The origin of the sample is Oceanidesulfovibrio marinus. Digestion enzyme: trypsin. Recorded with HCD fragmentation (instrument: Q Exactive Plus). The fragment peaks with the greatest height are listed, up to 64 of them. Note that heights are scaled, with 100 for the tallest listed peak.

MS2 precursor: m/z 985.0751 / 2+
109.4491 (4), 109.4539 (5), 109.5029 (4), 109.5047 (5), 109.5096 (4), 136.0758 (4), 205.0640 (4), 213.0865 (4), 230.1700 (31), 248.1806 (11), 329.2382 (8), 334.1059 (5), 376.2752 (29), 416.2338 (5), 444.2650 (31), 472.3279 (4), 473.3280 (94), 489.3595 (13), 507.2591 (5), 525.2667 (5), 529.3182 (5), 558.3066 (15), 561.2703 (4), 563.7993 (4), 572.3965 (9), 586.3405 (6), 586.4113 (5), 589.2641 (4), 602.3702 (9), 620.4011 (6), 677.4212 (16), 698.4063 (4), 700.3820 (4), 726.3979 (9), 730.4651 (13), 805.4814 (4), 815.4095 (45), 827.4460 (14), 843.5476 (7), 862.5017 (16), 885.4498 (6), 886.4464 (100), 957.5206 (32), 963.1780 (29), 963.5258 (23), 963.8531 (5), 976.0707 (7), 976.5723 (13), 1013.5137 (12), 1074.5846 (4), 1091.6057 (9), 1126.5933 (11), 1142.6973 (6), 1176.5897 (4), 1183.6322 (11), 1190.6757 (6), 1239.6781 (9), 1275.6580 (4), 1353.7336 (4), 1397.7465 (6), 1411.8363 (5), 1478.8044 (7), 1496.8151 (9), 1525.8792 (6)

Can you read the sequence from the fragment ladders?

Precursor m/z 985.0751, charge 2+, neutral mass 1968.136 Da.

Take water plus a proton (19.018) as the start and read the y series from the C-terminus:
y1 376.2752: +357.2574 = K(+229.16)
y2 473.3280: +97.0528 = P
y3 572.3965: +99.0685 = V
y5 730.4651: +158.0686 = a gap that could be A + S, or G + T
y6 843.5476: +113.0825 = L/I
y(n) 1142.6973: +299.1497 = a gap that could be L/I + W
y(n) 1411.8363: +269.1390 = an unread stretch
y(n) 1525.8792: +114.0429 = N
End of the y ladder to MH+: 443.26 = a gap that could be D + V, after taking off the terminal +229.16

b ions: N-terminus first, starting mass one proton (1.007):
b1 329.2382: +328.2309 = V with the terminal +229.16
b2 444.2650: +115.0268 = D
b3 558.3066: +114.0416 = N
b5 726.3979: +168.0913 = a gap that could be A + P
b6 827.4460: +101.0481 = T
b(n) 1013.5137: +186.0677 = a gap that could be W, or A + D, or E + G
b(n) 1126.5933: +113.0796 = L/I
b(n) 1239.6781: +113.0848 = L/I
b(n) 1397.7465: +158.0684 = a gap that could be A + S, or G + T
b(n) 1496.8151: +99.0686 = V
MH+ less water exceeds the last b ion by 454.32, corresponding to a gap that could be K(+229.16) + P

Partial sequence: (+229.16)-VDN(168.0913 Da)T(186.0677 Da)LL(158.0684 Da)VPK(+229.16). Each L may be isoleucine.

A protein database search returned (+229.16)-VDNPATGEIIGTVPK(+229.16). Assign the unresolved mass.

Gap 168.0913 -> PA (168.090)
Gap 186.0677 -> GE (186.064)
Gap 158.0684 -> GT (158.069)
Whole peptide: calculated 1968.130 Da, measured 1968.136.

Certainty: 99%
Identified fragments: 230.1700: cleaved tag, 329.2382: b1, 376.2752: y1, 444.2650: b2, 473.3280: y2, 558.3066: b3, 572.3965: y3, 698.4063: a5, 726.3979: b5, 730.4651: y5, 827.4460: b6, 843.5476: y6, 976.0707: prec-18^2+, 976.5723: prec-18^2+ 13C, 1013.5137: b8, 1126.5933: b9, 1142.6973: y9, 1239.6781: b10, 1397.7465: b12, 1411.8363: y12, 1478.8044: b13-18, 1496.8151: b13, 1525.8792: y13